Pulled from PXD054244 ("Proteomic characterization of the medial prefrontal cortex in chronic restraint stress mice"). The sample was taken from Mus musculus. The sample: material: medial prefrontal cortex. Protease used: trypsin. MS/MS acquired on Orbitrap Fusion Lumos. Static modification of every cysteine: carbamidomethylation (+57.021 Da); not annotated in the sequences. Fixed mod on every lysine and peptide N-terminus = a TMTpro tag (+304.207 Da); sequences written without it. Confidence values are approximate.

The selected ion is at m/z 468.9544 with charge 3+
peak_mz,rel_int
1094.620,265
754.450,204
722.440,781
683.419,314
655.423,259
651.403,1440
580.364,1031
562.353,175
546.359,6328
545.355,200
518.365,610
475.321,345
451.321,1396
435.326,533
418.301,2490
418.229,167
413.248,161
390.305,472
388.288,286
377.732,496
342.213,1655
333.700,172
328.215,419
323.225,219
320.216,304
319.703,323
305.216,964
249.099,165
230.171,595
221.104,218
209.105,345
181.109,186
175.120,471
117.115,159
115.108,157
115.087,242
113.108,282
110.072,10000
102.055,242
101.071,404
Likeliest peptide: LQHAAEK - 0.99
Monoisotopic mass: 1403.8382 Da; Precursor error: +2.3 ppm; Matched intensity: 85%; Cleavages seen: 6 of 6; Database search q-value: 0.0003; Taxon: Mus musculus; Residues the ladder does not order: none
Fragment annotation: 451.32 = y1, 580.36 = y2, 651.40 = y3, 722.44 = y4, 418.30 = b1, 546.36 = b2, 683.42 = b3, 342.21 = b3^2+, 754.45 = b4, 377.73 = b4^2+, 413.25 = b5^2+, 562.35 = y2-H2O, 333.70 = b3-NH3^2+, 390.31 = a1, 518.37 = a2, 655.42 = a3, 181.11 = int HA-CO, 209.11 = int HA, 101.07 = immonium Q, 102.06 = immonium E, 110.07 = immonium H, 305.22 = whole tag